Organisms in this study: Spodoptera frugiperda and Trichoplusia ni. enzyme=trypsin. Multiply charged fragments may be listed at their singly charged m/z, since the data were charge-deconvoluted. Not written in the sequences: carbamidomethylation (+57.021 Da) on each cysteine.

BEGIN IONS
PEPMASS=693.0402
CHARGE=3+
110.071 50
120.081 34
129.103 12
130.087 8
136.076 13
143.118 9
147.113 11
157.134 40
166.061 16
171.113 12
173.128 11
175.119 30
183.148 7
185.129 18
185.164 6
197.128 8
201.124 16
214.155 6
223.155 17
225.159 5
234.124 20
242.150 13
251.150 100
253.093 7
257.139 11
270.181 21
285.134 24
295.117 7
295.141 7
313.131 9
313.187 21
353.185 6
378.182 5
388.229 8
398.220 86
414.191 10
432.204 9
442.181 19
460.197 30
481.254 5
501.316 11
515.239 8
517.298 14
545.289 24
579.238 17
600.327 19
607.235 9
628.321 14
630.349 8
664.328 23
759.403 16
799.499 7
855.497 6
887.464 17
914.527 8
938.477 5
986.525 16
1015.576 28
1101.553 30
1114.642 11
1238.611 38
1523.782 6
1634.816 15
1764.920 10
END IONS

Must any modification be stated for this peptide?
None to report.

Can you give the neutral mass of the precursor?
2076.099 Da, the result of (m/z minus 1.00728) times 3.

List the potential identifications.
ALQLQATLHDVQEELAAAR (0.99)

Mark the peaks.
110.071 -> immonium H, 157.134 -> a2, 1238.611 -> y11, 1101.553 -> y10, 175.119 -> y1, 313.187 -> b3, 185.129 -> b2, 887.464 -> y8, 986.525 -> y9, 759.403 -> y7, 1634.816 -> y15-NH3, 501.316 -> y5, 1764.920 -> y16, 388.229 -> y4, 1523.782 -> y14, 938.477 -> y17-NH3++

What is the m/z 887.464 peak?
m/z 887.464 is identified as y8, representing the last 8 residues (QEELAAAR), charge 1+.